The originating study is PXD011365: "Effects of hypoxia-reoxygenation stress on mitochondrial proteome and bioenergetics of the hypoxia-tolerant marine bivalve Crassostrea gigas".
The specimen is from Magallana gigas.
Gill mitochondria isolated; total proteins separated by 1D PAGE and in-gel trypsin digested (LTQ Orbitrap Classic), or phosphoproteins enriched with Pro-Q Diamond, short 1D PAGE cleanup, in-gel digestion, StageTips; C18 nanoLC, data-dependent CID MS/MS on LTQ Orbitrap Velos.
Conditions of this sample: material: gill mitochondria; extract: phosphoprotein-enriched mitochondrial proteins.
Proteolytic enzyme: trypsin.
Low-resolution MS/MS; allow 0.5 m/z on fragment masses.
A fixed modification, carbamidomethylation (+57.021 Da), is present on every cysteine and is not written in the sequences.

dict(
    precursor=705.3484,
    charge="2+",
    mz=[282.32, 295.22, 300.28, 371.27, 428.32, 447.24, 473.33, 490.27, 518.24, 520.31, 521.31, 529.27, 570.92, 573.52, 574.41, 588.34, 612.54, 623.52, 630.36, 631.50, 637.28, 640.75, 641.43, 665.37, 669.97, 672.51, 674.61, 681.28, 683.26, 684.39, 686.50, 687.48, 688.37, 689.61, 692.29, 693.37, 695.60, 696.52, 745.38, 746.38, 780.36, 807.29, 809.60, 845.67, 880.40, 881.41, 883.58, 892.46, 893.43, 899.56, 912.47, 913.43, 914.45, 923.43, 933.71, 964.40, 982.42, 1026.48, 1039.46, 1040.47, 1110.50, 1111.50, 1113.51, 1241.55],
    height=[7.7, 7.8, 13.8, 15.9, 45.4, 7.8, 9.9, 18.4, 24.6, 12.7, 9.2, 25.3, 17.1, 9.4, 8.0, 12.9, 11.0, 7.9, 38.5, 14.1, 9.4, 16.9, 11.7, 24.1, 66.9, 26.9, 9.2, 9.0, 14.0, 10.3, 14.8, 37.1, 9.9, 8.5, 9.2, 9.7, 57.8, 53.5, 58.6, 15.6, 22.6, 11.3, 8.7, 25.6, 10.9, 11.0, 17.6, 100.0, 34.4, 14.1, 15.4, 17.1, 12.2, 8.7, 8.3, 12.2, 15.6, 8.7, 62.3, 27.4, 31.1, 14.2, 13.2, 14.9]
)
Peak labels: [(428.32, "y4"), (529.27, "y5"), (630.36, "y6"), (745.38, "y7"), (892.46, "y8"), (1039.46, "y9"), (520.31, "y9 2+"), (1110.50, "y10"), (1241.55, "y11"), (669.97, "y12 2+"), (300.28, "b3"), (371.27, "b4"), (518.24, "b5"), (665.37, "b6"), (780.36, "b7"), (881.41, "b8"), (982.42, "b9"), (282.32, "b3-H2O"), (964.40, "b9-H2O"), (490.27, "a5"), (637.28, "a6"), (631.50, "y6 13C"), (746.38, "y7 13C"), (893.43, "y8 13C"), (1040.47, "y9 13C"), (1111.50, "y10 13C")]
Best hit: APMAFFDTTPVGR
Estimated probability: 99%
Modified residues: none; Chemical formula: C64H96N16O18S; Theoretical neutral mass: 1408.6809 Da; Measured neutral mass: 1408.682 Da